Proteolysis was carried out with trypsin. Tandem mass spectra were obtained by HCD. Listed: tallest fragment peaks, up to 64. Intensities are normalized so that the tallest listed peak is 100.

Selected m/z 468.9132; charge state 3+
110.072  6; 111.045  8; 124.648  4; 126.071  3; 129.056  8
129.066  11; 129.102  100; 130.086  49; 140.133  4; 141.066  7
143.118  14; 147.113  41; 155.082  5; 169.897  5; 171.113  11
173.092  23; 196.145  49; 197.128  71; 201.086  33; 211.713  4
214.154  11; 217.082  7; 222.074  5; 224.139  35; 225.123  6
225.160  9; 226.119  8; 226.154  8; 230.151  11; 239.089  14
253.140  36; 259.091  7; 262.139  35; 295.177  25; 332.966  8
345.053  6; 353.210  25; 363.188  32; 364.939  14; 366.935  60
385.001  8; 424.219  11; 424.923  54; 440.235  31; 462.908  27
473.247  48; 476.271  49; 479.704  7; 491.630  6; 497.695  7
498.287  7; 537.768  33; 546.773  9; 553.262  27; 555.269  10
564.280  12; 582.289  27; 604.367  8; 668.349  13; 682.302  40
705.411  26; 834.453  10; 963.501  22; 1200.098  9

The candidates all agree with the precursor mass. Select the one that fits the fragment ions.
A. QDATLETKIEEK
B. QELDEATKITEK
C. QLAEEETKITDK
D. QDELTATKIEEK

The answer is C.

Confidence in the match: very high
Assignments: {"y1-H2O": 129.102, "y1-NH3": 130.086, "y1": 147.113, "y3-H2O²⁺": 173.092, "internal-AE": 201.086, "a2": 214.154, "internal-TD": 217.082, "b2-H2O": 224.139, "b2-NH3": 225.123, "internal-TK": 230.151, "internal-EE": 259.091, "y2": 262.139, "b3-H2O": 295.177, "y6²⁺": 353.210, "y3": 363.188, "b4-H2O": 424.219, "parent-H2O³⁺": 462.908, "y8-H2O²⁺": 473.247, "y4": 476.271, "y9-H2O²⁺": 537.768, "y9²⁺": 546.773, "b5-H2O": 553.262, "y10²⁺": 582.289, "y5": 604.367, "b6-H2O": 682.302, "y6": 705.411, "y7": 834.453, "y8": 963.501}